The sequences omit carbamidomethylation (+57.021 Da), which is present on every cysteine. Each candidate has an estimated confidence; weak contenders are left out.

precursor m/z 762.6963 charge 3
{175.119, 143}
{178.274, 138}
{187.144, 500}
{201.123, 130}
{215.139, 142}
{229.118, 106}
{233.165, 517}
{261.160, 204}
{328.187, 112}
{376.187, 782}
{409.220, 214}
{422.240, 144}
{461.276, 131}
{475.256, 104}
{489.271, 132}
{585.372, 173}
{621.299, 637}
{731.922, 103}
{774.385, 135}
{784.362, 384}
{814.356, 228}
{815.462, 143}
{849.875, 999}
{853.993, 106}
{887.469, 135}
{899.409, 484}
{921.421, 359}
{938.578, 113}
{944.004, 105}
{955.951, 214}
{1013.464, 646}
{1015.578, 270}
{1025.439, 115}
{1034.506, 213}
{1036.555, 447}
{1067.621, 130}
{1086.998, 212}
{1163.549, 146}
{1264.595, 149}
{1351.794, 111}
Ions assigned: 175.12 y1 +R, 409.22 y3 +YA, 621.30 y5 +PD, 784.36 y6 +Y, 921.42 y7 +H, 1034.51 y8 +L, 1163.55 y9 +E, 1264.60 y10 +T, 814.36 y13^2 +M[Dioxidation]EA, 849.88 y14^2 +A, 899.41 y15^2 +V, 955.95 y16^2 +L, 1013.46 y17^2 +D, 1087.00 y18^2 +F, 261.16 b2 +IF, 376.19 b3 +D, 489.27 b4 +L, 233.17 a2, 461.28 a4, 201.12 internal DL-CO, 229.12 internal DL, 328.19 internal DLV, 475.26 internal FDLV
Call: IFDLVAM[Dioxidation]EATELHYPDYAR
Certainty: 90%
Mods: dioxidation on M7; Monoisotopic mass: 2285.0674 Da; Error: -0.2 ppm; Bonds covered: 14 of 18; Taxon: Saccharomyces cerevisiae; Residues the ladder does not order: M7-A9, P15-D16, Y17-A18

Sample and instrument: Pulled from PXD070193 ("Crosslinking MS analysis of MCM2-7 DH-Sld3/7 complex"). Organism(s): Saccharomyces cerevisiae. Conditions of this sample: run type: fraction series; material: purified MCM2-7 double hexamer-Sld3/Sld7 protein complex; treatment: BS3 crosslinking; dose: 5 mM BS3; extract: tryptic peptides, size exclusion enriched crosslinked peptides; fraction: SEC fraction 8. Proteins were digested with trypsin. Spectrometer: Orbitrap Fusion Lumos.